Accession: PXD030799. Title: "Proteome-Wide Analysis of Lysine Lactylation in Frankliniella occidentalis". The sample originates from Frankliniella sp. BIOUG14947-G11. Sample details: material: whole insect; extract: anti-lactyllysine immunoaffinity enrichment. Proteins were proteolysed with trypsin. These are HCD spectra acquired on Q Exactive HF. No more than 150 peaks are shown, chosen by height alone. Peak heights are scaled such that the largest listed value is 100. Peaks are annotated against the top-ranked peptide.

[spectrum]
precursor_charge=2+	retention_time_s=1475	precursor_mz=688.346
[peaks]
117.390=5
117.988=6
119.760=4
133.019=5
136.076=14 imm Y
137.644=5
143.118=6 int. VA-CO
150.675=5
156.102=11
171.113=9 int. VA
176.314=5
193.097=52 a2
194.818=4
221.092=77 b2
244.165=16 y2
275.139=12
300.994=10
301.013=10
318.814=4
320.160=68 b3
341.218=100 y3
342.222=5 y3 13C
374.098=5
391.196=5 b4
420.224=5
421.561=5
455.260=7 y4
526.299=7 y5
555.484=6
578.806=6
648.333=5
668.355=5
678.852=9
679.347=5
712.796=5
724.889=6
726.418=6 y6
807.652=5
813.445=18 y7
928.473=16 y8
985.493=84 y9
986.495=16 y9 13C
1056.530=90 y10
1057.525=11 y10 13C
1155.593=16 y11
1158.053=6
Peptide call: GYVAGDSK(lac)ANPPK
Conf.: good
Mods: lactylation on K8
Elemental formula: C60H94N16O21
Theoretical neutral mass: 1374.6779 Da
Share of listed intensity explained: 80%
Stretches of unproven order: G1-Y2, P12-K13